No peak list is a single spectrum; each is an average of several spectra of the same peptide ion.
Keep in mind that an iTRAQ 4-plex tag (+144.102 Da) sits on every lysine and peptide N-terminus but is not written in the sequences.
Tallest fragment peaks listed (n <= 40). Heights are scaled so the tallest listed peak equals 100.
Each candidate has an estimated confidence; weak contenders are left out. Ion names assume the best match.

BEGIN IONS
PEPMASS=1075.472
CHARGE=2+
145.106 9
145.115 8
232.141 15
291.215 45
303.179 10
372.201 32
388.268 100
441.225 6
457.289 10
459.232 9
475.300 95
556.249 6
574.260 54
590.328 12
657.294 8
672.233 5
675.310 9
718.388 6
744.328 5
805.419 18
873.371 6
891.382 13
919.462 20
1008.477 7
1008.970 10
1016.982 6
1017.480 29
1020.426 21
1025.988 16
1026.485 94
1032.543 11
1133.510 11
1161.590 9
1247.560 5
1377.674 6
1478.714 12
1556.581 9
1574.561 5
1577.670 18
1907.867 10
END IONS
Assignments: 291.215 y1 | 388.268 y2 | 475.300 y3 | 590.328 y4 | 718.388 y5 | 805.419 y6 | 919.462 y7 | 1032.543 y8 | 1161.590 y9 | 1377.674 y11 | 1478.714 y12 | 232.141 b1 | 303.179 b2 | 672.233 b5 | 457.289 y3-H2O | 372.201 b3-H3PO4 | 459.232 b4-H3PO4 | 574.260 b5-H3PO4 | 675.310 b6-H3PO4 | 891.382 b8-H3PO4 | 1020.426 b9-H3PO4 | 1133.510 b10-H3PO4 | 1247.560 b11-H3PO4 | 1577.670 b14-H3PO4 | 1026.485 parent-H3PO4^2+
Likeliest peptide: SAS[Phospho]SDTSEELNSQDSPK 80%; or SASS[Phospho]DTSEELNSQDSPK 15%
Species: Mus musculus

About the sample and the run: Sampled organism(s): Mus musculus. Fragmentation | HCD.